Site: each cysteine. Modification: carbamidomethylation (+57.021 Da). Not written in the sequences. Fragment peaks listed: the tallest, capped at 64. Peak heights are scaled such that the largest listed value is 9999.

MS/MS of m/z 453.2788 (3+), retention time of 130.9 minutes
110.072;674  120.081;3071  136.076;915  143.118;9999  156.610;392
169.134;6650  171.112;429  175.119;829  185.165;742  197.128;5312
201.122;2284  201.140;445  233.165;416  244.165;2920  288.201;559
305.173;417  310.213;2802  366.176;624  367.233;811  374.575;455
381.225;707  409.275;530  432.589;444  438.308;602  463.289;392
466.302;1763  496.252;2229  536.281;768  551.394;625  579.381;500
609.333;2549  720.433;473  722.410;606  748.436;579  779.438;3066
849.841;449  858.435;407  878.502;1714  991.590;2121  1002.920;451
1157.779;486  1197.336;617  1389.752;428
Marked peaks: immonium H 110.072, a2 143.118, internal PV-CO 169.134, b2 171.112, internal PV 197.128, y2 244.165, y5²⁺ 305.173, internal IPV 310.213, internal LDH 366.176, b4 367.233, y3 381.225, internal PVLVG 466.302, y4 496.252, a6 551.394, b6 579.381, y5 609.333, y6 722.410, y7 779.438, y8 878.502, y9 991.590
Sequences that fit: {"GIPVLVGLLDHPK": 0.99}
Chemical formula: C64H108N16O16
Calculated mass: 1356.8129 Da
Error: +1.2 ppm
Protein match: Catenin delta-1 (CTNND1, O60716)
Taxon: Homo sapiens

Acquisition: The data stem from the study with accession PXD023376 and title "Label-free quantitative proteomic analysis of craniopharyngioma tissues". Sample species: Homo sapiens. The protease here was trypsin. Acquisition details: instrument Q Exactive Plus, fragmentation HCD.